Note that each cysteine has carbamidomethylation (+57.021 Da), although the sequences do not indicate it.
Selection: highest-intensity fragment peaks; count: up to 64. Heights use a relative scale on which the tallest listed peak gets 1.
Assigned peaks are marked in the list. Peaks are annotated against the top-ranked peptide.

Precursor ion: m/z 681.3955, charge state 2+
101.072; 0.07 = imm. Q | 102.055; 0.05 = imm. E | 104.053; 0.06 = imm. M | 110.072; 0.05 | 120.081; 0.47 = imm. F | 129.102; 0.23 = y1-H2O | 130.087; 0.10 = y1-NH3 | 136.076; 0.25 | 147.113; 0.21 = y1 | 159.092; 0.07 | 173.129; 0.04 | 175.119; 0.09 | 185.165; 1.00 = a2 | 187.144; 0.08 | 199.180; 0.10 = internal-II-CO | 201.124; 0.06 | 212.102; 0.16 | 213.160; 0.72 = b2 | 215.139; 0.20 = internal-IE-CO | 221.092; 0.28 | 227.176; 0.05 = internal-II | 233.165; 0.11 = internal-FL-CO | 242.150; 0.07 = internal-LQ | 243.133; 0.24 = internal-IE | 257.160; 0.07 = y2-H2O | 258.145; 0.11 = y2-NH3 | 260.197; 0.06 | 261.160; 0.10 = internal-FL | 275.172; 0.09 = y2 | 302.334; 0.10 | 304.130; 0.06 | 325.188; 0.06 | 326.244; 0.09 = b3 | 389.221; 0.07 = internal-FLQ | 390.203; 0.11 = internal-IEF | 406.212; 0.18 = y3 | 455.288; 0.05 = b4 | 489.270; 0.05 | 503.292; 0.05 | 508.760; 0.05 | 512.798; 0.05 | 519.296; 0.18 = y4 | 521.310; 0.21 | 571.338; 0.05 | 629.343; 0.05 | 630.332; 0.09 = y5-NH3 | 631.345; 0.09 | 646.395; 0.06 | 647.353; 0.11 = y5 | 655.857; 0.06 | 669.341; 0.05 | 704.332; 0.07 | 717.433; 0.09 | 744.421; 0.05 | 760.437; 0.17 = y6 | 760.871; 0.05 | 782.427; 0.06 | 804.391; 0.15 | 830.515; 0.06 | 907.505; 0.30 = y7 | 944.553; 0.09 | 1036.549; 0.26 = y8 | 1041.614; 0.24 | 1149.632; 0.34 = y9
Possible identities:
- VIIEFLQLMQK (confidence 99%)
Chemical formula: C64H108N14O16S | Theoretical neutral mass: 1360.7788 Da | Error: -1.8 ppm | Matched intensity: 67% | Bonds covered: 9 of 10 | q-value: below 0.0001 | Observed mass: 1360.776 Da | Residues the ladder does not order: V1-I2

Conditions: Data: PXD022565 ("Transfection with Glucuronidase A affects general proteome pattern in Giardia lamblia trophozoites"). Organism: Giardia duodenalis assemblage B. Proteins were digested with trypsin. Mass spectrometer: Q Exactive HF. Fragmentation method: HCD.